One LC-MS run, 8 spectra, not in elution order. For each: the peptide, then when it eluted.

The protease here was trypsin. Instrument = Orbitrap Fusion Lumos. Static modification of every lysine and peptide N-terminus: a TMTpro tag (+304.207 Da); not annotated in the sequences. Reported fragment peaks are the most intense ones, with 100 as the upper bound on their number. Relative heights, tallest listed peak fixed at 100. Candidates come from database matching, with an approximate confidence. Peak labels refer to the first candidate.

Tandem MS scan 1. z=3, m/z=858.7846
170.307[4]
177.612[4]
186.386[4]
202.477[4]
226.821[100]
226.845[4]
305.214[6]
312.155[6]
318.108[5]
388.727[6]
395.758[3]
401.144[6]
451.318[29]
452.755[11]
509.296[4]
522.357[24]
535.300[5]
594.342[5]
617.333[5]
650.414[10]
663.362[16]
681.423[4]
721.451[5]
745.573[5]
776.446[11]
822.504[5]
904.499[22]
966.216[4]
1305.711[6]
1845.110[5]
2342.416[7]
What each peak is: 451.318 is y1 | 522.357 is y2 | 650.414 is y3 | 721.451 is y4 | 822.504 is y5 | 535.300 is b2 | 663.362 is b3 | 776.446 is b4 | 904.499 is b5 | 305.214 is whole tag
What it could be:
#1 TEQLQLDTAM[+15.9949]WDTAQAK (0.99)
tR = 76.8 min

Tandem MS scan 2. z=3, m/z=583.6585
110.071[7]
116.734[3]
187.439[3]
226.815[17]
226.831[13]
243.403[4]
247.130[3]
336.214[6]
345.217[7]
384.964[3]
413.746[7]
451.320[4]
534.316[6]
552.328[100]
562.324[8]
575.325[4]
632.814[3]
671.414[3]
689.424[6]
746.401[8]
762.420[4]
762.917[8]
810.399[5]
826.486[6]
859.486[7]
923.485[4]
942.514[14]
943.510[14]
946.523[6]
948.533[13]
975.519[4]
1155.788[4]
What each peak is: 451.320 is y1 | 689.424 is y3 | 345.217 is y3²⁺ | 826.486 is y4 | 413.746 is y4²⁺ | 534.316 is b2 | 810.399 is b4 | 923.485 is b5 | 671.414 is y3-H2O | 336.214 is y3-H2O²⁺ | 746.401 is b4-CH4SO | 859.486 is b5-CH4SO | 562.324 is p-CH4SO³⁺ | 110.071 is immonium H
What it could be:
#1 QTM[+15.9949]EIHHTK (0.99)
tR = 27.7 min

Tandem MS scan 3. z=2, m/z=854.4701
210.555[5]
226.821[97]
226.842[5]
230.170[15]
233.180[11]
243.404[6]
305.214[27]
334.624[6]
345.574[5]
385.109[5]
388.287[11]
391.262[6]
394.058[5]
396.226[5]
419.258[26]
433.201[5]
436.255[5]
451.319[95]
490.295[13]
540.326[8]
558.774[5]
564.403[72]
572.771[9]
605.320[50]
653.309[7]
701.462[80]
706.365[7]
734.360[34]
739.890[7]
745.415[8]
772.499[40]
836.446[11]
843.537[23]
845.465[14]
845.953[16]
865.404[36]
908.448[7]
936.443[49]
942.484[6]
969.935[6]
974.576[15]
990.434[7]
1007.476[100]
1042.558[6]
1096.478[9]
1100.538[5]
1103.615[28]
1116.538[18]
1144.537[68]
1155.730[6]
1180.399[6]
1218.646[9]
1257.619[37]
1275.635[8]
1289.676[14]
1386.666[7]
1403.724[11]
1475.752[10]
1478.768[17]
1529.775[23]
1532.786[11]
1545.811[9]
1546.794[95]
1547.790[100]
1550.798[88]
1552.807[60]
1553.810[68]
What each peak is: 451.319 is y1 | 564.403 is y2 | 701.462 is y3 | 772.499 is y4 | 843.537 is y5 | 974.576 is y6 | 1103.615 is y7 | 1218.646 is y8 | 1289.676 is y9 | 419.258 is b1 | 490.295 is b2 | 605.320 is b3 | 734.360 is b4 | 865.404 is b5 | 936.443 is b6 | 1007.476 is b7 | 1144.537 is b8 | 572.771 is b8²⁺ | 1257.619 is b9 | 391.262 is a1 | 706.365 is a4 | 908.448 is a6 | 1116.538 is a8 | 845.465 is p-H2O²⁺ | 845.953 is p-NH3²⁺ | 305.214 is whole tag
What it could be:
#1 NADEMAAHLK (0.99)
tR = 52.7 min

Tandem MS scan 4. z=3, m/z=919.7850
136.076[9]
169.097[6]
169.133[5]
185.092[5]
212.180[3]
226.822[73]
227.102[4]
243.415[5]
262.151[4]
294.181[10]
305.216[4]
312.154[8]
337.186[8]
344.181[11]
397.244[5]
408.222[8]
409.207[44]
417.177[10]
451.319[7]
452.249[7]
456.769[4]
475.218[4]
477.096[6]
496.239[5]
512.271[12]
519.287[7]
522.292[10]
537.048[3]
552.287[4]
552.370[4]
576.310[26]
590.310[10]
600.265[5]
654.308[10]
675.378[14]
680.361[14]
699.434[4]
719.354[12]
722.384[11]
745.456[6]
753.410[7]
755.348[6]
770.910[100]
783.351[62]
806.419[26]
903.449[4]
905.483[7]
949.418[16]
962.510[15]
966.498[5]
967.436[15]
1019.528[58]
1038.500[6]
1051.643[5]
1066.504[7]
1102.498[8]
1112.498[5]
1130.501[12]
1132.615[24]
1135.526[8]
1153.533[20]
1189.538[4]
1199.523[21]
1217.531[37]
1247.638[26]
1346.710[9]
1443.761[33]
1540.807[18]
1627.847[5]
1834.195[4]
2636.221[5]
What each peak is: 262.151 is y2 | 519.287 is y5 | 576.310 is y6 | 675.378 is y7 | 806.419 is y8 | 905.483 is y9 | 962.510 is y10 | 1019.528 is y11 | 1132.615 is y12 | 1247.638 is y13 | 1346.710 is y14 | 1443.761 is y15 | 722.384 is y15²⁺ | 1540.807 is y16 | 770.910 is y16²⁺ | 1627.847 is y17 | 452.249 is b1 | 654.308 is b3 | 783.351 is b4 | 967.436 is b6 | 1130.501 is b7 | 1217.531 is b8 | 590.310 is b3-CH4SO | 719.354 is b4-CH4SO | 949.418 is b6-H2O | 1066.504 is b7-CH4SO | 1112.498 is b7-H2O | 1153.533 is b8-CH4SO | 1199.523 is b8-H2O | 1102.498 is a7 | 1189.538 is a8 | 185.092 is internal PS | 227.102 is internal EP | 294.181 is internal PPV | 312.154 is internal PVD | 409.207 is internal PPVD | 522.292 is internal PPVDI | 136.076 is immonium Y | 305.216 is whole tag
What it could be:
#1 M[+15.9949]SDEPSYSPPVDIGGVMVGGTVSR (0.99)
tR = 75.6 min

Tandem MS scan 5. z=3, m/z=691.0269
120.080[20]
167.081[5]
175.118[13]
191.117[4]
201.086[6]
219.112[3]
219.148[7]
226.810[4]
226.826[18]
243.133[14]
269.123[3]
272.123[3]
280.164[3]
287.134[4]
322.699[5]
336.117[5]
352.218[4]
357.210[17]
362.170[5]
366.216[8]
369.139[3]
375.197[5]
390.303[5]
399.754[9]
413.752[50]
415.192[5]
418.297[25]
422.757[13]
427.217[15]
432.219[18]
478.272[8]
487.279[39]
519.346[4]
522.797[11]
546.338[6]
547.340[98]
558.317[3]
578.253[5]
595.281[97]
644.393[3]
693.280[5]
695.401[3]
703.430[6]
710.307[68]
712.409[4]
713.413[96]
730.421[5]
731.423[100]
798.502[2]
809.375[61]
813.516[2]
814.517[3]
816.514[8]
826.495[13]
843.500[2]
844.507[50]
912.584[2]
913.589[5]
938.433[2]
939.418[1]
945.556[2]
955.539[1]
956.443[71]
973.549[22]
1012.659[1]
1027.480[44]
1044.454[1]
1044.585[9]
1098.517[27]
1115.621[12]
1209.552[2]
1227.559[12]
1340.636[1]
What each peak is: 175.118 is y1 | 375.197 is y3 | 432.219 is y4 | 595.281 is y5 | 710.307 is y6 | 809.375 is y7 | 956.443 is y8 | 1027.480 is y9 | 1098.517 is y10 | 1227.559 is y11 | 1340.636 is y12 | 418.297 is b1 | 547.340 is b2 | 644.393 is b3 | 731.423 is b4 | 844.507 is b5 | 973.549 is b6 | 1044.585 is b7 | 1115.621 is b8 | 287.134 is y2-NH3 | 415.192 is y4-NH3 | 578.253 is y5-NH3 | 693.280 is y6-NH3 | 938.433 is y8-H2O | 939.418 is y8-NH3 | 1209.552 is y11-H2O | 713.413 is b4-H2O | 826.495 is b5-H2O | 955.539 is b6-H2O | 390.303 is a1 | 519.346 is a2 | 703.430 is a4 | 816.514 is a5 | 945.556 is a6 | 191.117 is internal AF-CO | 201.086 is internal EA | 219.112 is internal AF | 243.133 is internal LE | 272.123 is internal EAA | 336.117 is internal DYG | 362.170 is internal FVD | 427.217 is internal EPSL | 120.080 is immonium F
What it could be:
#1 IEPSLEAAFVDYGAER (0.99)
tR = 84.3 min

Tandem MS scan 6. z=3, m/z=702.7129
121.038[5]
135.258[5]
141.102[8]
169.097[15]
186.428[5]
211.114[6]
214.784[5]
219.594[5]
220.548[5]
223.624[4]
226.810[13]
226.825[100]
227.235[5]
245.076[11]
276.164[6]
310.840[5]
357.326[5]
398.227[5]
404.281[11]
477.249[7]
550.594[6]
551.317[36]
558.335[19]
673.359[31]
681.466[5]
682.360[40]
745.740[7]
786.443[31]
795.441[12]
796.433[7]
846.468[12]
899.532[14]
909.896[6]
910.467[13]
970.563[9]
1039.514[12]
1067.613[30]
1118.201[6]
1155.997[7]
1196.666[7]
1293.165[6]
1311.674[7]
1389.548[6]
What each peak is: 558.335 is y5 | 673.359 is y6 | 786.443 is y7 | 899.532 is y8 | 970.563 is y9 | 1067.613 is y10 | 1196.666 is y11 | 1311.674 is y12 | 404.281 is b1 | 551.317 is b2 | 682.360 is b3 | 795.441 is b4 | 910.467 is b5 | 1039.514 is b6 | 846.468 is b5-CH4SO | 141.102 is internal PA-CO | 169.097 is internal PA | 245.076 is internal DE
What it could be:
#1 VM[+15.9949]MIDEPAILDQAIAR (0.98)
tR = 84.2 min

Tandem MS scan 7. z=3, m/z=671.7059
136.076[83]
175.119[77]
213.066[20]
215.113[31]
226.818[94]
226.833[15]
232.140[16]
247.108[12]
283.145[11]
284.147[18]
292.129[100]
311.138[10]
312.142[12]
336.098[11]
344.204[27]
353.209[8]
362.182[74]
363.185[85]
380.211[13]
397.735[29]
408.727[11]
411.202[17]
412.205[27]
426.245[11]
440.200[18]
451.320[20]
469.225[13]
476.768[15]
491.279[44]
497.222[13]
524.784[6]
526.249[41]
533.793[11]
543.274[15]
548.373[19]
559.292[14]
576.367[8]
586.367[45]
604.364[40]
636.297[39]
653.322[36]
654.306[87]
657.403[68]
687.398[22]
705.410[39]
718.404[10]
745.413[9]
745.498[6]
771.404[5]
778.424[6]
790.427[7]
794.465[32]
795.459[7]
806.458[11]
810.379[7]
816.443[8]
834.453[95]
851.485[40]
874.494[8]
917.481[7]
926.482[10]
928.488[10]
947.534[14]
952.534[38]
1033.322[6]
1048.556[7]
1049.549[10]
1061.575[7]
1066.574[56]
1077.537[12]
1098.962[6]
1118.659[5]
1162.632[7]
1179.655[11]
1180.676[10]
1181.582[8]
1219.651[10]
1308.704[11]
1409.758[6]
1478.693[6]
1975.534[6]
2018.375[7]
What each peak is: 175.119 is y1 | 586.367 is y5 | 657.403 is y6 | 794.465 is y7 | 397.735 is y7²⁺ | 851.485 is y8 | 426.245 is y8²⁺ | 952.534 is y9 | 476.768 is y9²⁺ | 1066.574 is y10 | 533.793 is y10²⁺ | 1179.655 is y11 | 1308.704 is y12 | 1409.758 is y13 | 491.279 is b2 | 604.364 is b3 | 705.410 is b4 | 834.453 is b5 | 947.534 is b6 | 1061.575 is b7 | 1162.632 is b8 | 1219.651 is b9 | 1048.556 is y10-H2O | 1049.549 is y10-NH3 | 524.784 is y10-H2O²⁺ | 687.398 is b4-H2O | 816.443 is b5-H2O | 576.367 is a3 | 806.458 is a5
What it could be:
#1 GEITEINTGHAGQLLR (0.99)
tR = 59.8 min

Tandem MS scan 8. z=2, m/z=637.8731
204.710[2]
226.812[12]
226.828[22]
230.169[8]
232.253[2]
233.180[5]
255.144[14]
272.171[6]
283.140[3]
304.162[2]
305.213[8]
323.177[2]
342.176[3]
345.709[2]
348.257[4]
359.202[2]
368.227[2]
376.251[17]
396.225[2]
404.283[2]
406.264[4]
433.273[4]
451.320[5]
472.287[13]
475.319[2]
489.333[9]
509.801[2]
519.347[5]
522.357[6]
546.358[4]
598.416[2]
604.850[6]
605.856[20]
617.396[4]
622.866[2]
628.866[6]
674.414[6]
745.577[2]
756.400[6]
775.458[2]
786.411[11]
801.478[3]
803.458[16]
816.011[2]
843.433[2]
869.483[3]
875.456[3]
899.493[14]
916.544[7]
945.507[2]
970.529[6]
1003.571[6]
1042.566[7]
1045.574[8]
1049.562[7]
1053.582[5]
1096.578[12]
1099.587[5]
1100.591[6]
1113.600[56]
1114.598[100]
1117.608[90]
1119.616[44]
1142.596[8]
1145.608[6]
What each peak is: 272.171 is y2 | 359.202 is y3 | 472.287 is y4 | 786.411 is y8 | 899.493 is y9 | 376.251 is b1 | 489.333 is b2 | 546.358 is b3 | 617.396 is b4 | 674.414 is b5 | 803.458 is b6 | 916.544 is b7 | 1003.571 is b8 | 255.144 is y2-NH3 | 342.176 is y3-NH3 | 348.257 is a1 | 775.458 is a6 | 628.866 is p-H2O²⁺ | 305.213 is whole tag
What it could be:
#1 AIGAGELSPR (0.99)
tR = 51.1 min